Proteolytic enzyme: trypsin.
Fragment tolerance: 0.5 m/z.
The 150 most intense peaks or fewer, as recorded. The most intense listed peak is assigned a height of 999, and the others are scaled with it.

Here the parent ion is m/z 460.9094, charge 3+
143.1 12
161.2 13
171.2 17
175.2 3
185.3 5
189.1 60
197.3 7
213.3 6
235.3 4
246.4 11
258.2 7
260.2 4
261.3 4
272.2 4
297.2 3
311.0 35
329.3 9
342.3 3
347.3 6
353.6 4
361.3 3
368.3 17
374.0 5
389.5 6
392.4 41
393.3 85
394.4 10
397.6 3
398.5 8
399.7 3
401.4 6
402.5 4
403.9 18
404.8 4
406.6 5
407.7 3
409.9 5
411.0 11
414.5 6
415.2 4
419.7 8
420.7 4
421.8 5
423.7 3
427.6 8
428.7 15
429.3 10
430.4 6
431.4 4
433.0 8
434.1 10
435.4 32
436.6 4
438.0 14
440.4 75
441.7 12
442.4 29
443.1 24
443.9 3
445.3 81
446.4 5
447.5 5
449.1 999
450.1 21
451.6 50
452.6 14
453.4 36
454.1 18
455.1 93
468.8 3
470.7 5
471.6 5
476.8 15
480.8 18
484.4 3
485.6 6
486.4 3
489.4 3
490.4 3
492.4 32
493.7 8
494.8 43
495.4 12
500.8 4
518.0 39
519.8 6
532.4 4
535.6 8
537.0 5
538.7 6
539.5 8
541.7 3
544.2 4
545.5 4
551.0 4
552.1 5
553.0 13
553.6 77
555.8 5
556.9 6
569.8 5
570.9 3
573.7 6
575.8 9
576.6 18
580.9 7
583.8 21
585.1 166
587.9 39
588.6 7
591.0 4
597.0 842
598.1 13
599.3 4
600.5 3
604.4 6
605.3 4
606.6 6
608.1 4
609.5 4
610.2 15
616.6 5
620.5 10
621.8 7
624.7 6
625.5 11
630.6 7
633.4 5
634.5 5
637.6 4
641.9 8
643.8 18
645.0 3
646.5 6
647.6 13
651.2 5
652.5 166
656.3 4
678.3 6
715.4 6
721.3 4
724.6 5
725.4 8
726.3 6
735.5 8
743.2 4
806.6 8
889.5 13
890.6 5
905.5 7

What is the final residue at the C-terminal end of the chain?
R (arginine).

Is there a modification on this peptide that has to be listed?
No.

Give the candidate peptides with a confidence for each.
STSAEVADKVFAR (confident)

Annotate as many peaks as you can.
- 597.0: y11^2+
- 455.1: precursor-H2O^3+
- 393.3: y3
- 445.3: b9^2+
- 553.6: y10^2+
- 189.1: b2
- 494.8: b10^2+
- 518.0: y9^2+
- 587.9: y11-H2O^2+
- 453.4: y8^2+
- 311.0: y5^2+
- 492.4: y4
- 394.4: y3 isotope

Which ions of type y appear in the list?
y3, y4, y5, y8, y9, y10 and y11.

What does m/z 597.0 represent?
m/z 597.0, ion y11^2+, the last 11 residues (SAEVADKVFAR), charge 2+.